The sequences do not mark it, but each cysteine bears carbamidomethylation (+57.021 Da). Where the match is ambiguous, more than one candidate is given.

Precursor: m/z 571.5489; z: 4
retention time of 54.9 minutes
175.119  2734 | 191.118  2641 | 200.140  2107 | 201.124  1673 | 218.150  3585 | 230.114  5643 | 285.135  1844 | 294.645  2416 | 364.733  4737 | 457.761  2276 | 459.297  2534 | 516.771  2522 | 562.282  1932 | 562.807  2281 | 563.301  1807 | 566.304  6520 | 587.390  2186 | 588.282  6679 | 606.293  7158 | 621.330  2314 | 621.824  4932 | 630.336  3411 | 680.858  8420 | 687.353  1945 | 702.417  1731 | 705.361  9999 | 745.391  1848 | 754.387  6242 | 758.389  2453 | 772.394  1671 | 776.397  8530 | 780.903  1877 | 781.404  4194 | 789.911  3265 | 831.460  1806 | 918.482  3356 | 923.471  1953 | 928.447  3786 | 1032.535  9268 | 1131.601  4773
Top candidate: K[Methyl]TCTTVAFTQVNSEDKGALAK
Estimated probability: 0.85
Mods: methylation on K1; Calculated mass: 2282.1576 Da; Precursor error: +3.9 ppm; Intensity explained: 81%; Protein match: Large ribosomal subunit protein eL8 (RPL7A, P62424); Location: 197-217; Species: Homo sapiens; Measured neutral mass: 2282.166 Da
Peaks accounted for: 705.361: b6 | 1032.535: y10 | 776.397: b7 | 680.858: y13++ | 606.293: b5 | 588.282: b5-H2O | 566.304: y11++ | 754.387: y14++ | 230.114: int(TQ) | 621.824: y12-NH3++ | 1131.601: y11 | 781.404: y15-NH3++ | 218.150: y2 | 630.336: y12++ | 789.911: y15++ | 459.297: y5 | 516.771: y10++ | 758.389: b7-H2O | 294.645: b5-H2O++ | 621.330: y12-H2O++ | 587.390: y6 | 200.140: y2-H2O | 923.471: b8 | 687.353: b6-H2O | 780.903: y15-H2O++ | 745.391: y14-H2O++ | 831.460: y8 | 702.417: y7 | 201.124: y2-NH3

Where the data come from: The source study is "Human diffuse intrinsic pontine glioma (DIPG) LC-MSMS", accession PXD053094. Species: Homo sapiens. Experimental condition: material: anti-Flag immunoprecipitate from whole-cell lysate; extract: Flag affinity pull-down, SDS-PAGE gel bands. Digestion protease: trypsin. Acquired on Q Exactive HF with HCD.